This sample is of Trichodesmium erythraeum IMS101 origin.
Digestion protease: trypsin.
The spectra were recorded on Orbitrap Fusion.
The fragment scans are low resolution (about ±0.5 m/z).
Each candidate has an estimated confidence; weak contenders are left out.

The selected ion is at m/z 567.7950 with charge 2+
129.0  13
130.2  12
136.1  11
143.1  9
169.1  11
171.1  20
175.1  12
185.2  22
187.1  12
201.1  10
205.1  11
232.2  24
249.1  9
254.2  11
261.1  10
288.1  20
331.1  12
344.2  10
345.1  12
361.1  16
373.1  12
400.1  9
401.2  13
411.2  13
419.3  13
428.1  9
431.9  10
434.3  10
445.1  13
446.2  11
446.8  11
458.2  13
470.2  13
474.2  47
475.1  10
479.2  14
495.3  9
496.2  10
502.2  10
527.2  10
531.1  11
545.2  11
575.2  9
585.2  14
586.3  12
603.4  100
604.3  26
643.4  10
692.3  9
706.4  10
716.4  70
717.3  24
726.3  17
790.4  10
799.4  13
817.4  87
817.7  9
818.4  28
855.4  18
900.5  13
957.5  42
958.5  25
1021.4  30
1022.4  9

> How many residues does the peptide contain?
The peptide has 10 residues.

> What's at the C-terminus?
R, arginine.

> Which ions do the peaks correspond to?
a2 143.1
b2 171.1
y1 175.1
y2 232.2
y3-NH3 344.2
y3 361.1
b4-H2O 401.2
b4 419.3
y4 474.2
y4+i 475.1
y5 603.4
y5+i 604.3
b6-H2O 643.4
y6 716.4
y6+i 717.3
y7-H2O 799.4
y7 817.4
y9 1021.4
y9+i 1022.4

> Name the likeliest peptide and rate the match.
IGM(+15.99)TIELEGR
Reliability: 99%

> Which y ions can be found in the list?
y1, y2, y3, y4, y5, y6, y7 and y9.